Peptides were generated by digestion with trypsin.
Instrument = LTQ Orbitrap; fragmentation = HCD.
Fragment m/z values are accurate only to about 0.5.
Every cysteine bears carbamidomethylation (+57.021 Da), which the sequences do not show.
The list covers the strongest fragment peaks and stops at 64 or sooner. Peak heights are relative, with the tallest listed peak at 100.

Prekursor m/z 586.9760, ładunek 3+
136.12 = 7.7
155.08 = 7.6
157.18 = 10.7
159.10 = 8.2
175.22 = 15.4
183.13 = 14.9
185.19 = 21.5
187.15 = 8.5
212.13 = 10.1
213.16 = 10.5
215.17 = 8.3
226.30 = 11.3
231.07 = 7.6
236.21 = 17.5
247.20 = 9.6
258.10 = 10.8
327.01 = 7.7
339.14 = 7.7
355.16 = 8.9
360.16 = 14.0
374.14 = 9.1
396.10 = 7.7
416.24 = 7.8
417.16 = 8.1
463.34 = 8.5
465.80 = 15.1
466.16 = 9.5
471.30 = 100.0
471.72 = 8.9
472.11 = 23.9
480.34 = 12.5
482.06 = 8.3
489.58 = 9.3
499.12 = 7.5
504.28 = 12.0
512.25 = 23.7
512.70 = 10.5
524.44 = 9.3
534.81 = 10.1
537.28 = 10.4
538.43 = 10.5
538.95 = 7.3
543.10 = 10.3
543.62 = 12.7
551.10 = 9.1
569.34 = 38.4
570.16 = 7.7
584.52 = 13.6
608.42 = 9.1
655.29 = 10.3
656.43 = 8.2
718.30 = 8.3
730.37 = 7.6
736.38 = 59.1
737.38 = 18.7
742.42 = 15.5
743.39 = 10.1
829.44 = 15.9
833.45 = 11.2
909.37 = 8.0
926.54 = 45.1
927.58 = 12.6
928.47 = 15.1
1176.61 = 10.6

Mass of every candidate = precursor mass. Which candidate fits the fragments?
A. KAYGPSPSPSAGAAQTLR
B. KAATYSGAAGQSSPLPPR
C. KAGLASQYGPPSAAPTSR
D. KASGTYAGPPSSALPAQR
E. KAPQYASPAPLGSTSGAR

The answer is D, KASGTYAGPPSSALPAQR. Count of matched b and y ions: 3 for A, 6 for B, 4 for C, 17 for D and 4 for E.

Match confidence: 99%
Fragment matches:
* 136.12 = imm. Y
* 157.18 = y1-H2O+
* 175.22 = y1+
* 183.13 = b2-NH3+
* 236.21 = y4++
* 374.14 = y3+
* 417.16 = b9++
* 465.80 = b10++
* 471.30 = y4+
* 512.25 = y10++
* 584.52 = y5+
* 608.42 = b6+
* 655.29 = y6+
* 718.30 = b8-H2O+
* 736.38 = b8+
* 737.38 = b8+ iso1
* 742.42 = y7+
* 829.44 = y8+
* 833.45 = b9+
* 926.54 = y9+
* 927.58 = y9+ iso1